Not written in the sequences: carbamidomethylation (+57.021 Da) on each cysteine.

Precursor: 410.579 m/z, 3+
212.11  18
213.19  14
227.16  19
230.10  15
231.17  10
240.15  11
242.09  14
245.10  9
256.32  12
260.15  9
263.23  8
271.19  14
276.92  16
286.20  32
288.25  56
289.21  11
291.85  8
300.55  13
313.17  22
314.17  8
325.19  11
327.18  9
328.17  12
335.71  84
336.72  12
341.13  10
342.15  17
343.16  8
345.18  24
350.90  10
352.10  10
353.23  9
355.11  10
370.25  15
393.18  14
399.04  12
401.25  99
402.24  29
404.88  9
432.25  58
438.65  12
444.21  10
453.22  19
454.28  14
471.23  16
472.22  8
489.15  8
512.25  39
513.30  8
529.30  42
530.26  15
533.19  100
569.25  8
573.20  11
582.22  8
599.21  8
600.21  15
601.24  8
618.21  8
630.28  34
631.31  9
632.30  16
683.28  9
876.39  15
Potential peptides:
1) KIQTETQLLR | very high, 99%
PTMs: none; Formula: C53H96N16O17; Calculated monoisotopic mass: 1228.7139 Da; Backbone bonds with an ion: 7 of 9; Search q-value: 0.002; Protein: Homoserine O-acetyltransferase (metAA, P54167); Protein positions: 47-56; Neutral mass: 1228.715 Da
Fragment matches: {"288.25": "y2", "401.25": "y3", "529.30": "y4", "630.28": "y5", "242.09": "b2", "370.25": "b3", "471.23": "b4", "600.21": "b5", "300.55": "b5++", "271.19": "y2-NH3", "512.25": "y4-NH3", "453.22": "b4-H2O", "582.22": "b5-H2O", "342.15": "b6-H2O++ or a3", "404.88": "prec-H2O+++", "402.24": "y3 isotope", "513.30": "y4-NH3 isotope", "530.26": "y4 isotope", "601.24": "b5 isotope", "631.31": "y5 isotope"}

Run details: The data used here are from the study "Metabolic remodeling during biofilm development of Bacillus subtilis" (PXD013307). Taxonomy: Bacillus subtilis subsp. subtilis NCIB 3610 = ATCC 6051 = DSM 10. The sample: strain: NCIB 3610; material: pellicle biofilm cells; time: 32 h. Peptides were generated by digestion with trypsin. Fragmented by HCD. Low-resolution MS/MS; allow 0.5 m/z on fragment masses.